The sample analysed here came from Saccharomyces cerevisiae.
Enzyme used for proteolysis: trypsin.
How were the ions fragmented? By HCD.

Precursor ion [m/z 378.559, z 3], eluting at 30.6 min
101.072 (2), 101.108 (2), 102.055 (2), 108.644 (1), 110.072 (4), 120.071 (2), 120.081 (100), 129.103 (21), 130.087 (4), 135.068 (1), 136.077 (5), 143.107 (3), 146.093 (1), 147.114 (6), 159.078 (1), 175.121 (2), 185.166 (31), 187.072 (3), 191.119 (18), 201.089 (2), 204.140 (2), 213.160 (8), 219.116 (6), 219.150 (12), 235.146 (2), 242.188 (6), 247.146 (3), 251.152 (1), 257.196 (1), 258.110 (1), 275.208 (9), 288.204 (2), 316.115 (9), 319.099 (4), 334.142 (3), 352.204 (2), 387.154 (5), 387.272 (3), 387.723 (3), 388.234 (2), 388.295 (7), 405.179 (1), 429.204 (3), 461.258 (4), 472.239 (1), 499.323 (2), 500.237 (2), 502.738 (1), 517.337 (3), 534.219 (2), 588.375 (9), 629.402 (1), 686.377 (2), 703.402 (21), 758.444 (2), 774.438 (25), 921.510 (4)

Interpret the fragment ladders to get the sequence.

Given a precursor m/z of 378.559 and a charge of 3+, the neutral mass equals 1132.655 Da.

y-ion ladder, read starting at the C-terminus, from H2O plus a proton (19.018):
y1 147.114: +128.096 = K
y2 275.208: +128.094 = K
y3 388.295: +113.087 = L/I
y4 517.337: +129.042 = E
y5 588.375: +71.038 = A
y6 703.402: +115.027 = D
y7 774.438: +71.036 = A
y8 921.510: +147.072 = F
Last y -> MH+ (whole peptide): 212.15 = tentatively L/I + V, order unknown

Together the steps give [212.15]FADAELKK, with each open stretch written as its mass. Each L may be isoleucine.

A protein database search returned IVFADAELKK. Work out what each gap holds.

The gap of 212.15 is IV, calculated 212.152.
Its calculated mass is 1132.649 Da, and the precursor gives 1132.655.

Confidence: almost certain
Explained peaks: imm. F 120.081 | a2 185.166 | y7 774.438 | y6 703.402 | y1-H2O 129.103 | int FA-CO 191.119 | int VF-CO 219.150 | int DAE 316.115 | y2 275.208 | y5 588.375 | b2 213.160 | y3 388.295 | int FA 219.116 | y1 147.114 | int LK 242.188 | int ADAE 387.154 | y8 921.510 | y1-NH3 130.087 | y8 2+ 461.258 | int FAD 334.142 | int AD 187.072 | int VF 247.146 | y4 517.337 | y7 2+ 387.723 | imm. E 102.055 | int AE 201.089 | y6 2+ 352.204 | y4-H2O 499.323 | y6-NH3 686.377 | imm. K 101.108 | int AD-CO 159.078 | int ADA 258.110 | y2-H2O 257.196 | int FADA 405.179